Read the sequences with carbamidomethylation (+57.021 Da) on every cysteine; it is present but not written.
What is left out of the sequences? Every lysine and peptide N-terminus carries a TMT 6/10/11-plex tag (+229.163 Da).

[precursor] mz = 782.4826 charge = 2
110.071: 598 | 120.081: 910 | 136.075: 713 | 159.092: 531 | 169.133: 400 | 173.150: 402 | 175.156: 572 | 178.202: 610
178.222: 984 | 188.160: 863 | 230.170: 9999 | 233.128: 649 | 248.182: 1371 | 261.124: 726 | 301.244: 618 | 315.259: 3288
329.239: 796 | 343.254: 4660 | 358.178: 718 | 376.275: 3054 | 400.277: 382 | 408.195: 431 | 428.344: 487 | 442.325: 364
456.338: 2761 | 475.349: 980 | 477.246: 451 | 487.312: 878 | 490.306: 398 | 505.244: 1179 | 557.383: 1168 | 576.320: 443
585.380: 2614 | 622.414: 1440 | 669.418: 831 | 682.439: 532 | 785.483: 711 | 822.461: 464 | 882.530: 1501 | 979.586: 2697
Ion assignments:
y1 376.275
y2 475.349
y3 622.414
y4 785.483
y5 882.530
y6 979.586
b1 343.254
b2 456.338
b3 585.380
b4 682.439
a1 315.259
a2 428.344
a3 557.383
int(PY-CO) 233.128
int(PY) 261.124
int(PPY) 358.178
int(PYF) 408.195
int(PPYF) 505.244
immonium F 120.081
immonium Y 136.075
intact tag 230.170
Best hit: ILEPPYFVK
P(correct): 99%
Lower-ranked matches: none in contention
Elemental formula: C72[13C]8H124N12[15N]2O17 | Calculated monoisotopic mass: 1562.9478 Da | Precursor mass error: +1.8 ppm | Explained intensity: 78% | Bonds covered: 8 of 8 | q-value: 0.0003 | Protein match: Titin (Ttn, A2ASS6) | Measured neutral mass: 1562.951 Da | Cleavage: one end was not made by the enzyme

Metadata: The sample originates from Mus musculus. Proteins were proteolysed with trypsin. Peptides were fragmented with HCD and the spectra were recorded on LTQ Orbitrap Elite.